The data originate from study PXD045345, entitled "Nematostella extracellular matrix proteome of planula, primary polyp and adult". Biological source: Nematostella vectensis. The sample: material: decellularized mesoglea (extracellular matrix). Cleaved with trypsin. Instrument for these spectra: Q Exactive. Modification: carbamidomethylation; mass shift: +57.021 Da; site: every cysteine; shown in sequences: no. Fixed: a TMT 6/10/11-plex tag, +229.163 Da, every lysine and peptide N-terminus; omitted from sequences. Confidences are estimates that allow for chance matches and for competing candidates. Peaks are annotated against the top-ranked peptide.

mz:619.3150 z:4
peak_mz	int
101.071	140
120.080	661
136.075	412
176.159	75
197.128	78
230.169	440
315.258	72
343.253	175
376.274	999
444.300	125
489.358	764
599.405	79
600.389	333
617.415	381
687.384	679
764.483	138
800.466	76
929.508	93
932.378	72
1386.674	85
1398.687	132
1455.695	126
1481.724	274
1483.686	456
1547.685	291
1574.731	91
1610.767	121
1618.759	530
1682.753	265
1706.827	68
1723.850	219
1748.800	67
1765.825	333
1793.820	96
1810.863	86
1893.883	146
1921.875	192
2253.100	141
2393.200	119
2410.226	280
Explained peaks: -
Interpretation: unidentified